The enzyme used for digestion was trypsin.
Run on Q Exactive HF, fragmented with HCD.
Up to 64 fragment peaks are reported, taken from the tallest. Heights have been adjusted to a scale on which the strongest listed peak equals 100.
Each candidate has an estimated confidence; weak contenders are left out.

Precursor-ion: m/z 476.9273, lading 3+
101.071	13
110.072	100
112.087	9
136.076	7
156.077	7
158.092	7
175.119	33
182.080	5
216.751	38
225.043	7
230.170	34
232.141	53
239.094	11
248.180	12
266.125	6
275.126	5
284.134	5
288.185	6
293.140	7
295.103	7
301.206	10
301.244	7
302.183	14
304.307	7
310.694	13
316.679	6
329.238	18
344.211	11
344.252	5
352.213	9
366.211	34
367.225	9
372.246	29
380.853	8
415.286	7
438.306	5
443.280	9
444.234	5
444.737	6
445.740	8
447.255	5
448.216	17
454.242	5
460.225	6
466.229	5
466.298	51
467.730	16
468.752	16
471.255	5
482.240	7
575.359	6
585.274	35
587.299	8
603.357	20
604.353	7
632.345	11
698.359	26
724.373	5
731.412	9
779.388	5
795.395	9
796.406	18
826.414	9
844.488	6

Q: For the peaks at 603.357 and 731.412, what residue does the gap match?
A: That is a gap of 128.055, so it matches glutamine (Q) (residue mass 128.059).

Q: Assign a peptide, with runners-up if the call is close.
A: [+229.1629]-VHHQIHTDGR (0.99)

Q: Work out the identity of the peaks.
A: 110.072 imm H | 232.141 y2 | 466.298 b2 | 585.274 y5 | 230.170 cleaved tag | 366.211 b4++ | 175.119 y1 | 698.359 y6 | 603.357 b3 | 329.238 b1 | 448.216 y4 | 302.183 b3++ | 101.071 imm Q | 731.412 b4 | 826.414 y7 | 112.087 imm R-NH3 | 158.092 y1-NH3 | 293.140 y5++ | 301.244 a1 | 482.240 y8++ | 575.359 a3 | 266.125 int. HQ | 275.126 int. HH | 284.134 y5-H2O++ | 438.306 a2 | 471.255 prec-NH3+++

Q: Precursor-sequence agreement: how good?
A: Using the theoretical m/z of 476.9268, one obtains an error of +1.1 ppm.

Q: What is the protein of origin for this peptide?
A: Zinc finger protein 719 (Zfp719, F1MAM5), residues 464 to 473 (other genes whose proteins hold it: 1).

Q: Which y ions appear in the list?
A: y1, y2, y4, y5, y6, y7 and y8.

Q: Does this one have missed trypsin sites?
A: The peptide contains none.